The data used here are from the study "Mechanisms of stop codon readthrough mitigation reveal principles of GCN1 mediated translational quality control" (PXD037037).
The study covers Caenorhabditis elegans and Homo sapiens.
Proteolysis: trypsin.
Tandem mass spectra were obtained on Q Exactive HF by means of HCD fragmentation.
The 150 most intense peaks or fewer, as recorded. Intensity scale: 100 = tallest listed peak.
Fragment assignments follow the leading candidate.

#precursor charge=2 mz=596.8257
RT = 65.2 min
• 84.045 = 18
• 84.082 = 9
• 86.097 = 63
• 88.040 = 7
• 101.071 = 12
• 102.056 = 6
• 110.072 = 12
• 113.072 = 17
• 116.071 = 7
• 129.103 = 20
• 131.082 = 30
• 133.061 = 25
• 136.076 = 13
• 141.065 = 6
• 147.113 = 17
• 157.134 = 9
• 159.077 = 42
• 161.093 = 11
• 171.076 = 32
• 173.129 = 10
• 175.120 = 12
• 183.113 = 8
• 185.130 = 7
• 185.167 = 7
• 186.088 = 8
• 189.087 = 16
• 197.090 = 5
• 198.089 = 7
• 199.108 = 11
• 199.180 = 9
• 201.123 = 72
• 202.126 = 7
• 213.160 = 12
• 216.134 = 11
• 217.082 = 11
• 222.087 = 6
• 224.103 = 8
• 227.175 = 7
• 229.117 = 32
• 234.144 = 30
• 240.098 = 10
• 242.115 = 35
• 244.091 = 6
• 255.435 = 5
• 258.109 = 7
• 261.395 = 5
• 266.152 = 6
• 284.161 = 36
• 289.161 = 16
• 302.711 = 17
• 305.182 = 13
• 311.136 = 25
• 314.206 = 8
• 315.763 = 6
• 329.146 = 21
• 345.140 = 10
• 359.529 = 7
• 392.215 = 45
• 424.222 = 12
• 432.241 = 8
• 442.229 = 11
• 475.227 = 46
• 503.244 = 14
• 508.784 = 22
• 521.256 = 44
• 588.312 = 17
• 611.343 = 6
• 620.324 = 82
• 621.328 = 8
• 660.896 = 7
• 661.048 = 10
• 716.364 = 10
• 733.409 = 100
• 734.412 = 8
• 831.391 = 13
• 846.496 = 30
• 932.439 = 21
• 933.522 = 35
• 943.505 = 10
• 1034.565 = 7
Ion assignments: y1 +K 147.113 | y2 +S 234.144 | y3 +A 305.182 | y4 +S 392.215 | y5 +E 521.256 | y6 +V 620.324 | y7 +L 733.409 | y8 +L 846.496 | y9 +S 933.522 | y10 +T 1034.565 | b2 +AS 159.077 | y1-H2O 129.103 | y2-H2O 216.134 | y5-H2O 503.244 | y10-H2O^2 508.784 | b2-H2O 141.065 | b3-H2O 242.115 | b4-H2O 329.146 | b5-H2O 442.229 | a2 131.082 | precursor-NH3^2 588.312 | internal-ST-CO 161.093 | internal-ST-H2O 171.076 | internal-SL-CO 173.129 | internal-SL-H2O 183.113 | internal-LV-CO 185.167 | internal-ST 189.087 | internal-LL-CO 199.180 | internal-SL 201.123 | internal-LV 213.160 | internal-ES 217.082 | internal-LL 227.175 | internal-VE 229.117 | internal-SLL 314.206 | immonium E-H2O 84.045 | immonium K-NH3 84.082 | immonium L/I 86.097 | immonium E 102.056 | internal-SL isotope 202.126 | y6 isotope 621.328 | y7 isotope 734.412
Suggested sequence: ASTSLLVESASK - high
Modified residues: none
Elemental formula: C50H89N13O20
Intensity explained: 68%
Bond coverage: 10 of 11
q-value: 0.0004
Source protein: Uncharacterized protein Y92H12BR.3 (Y92H12BR.3, Q9BPN8)
Stretches of unproven order: A1-S2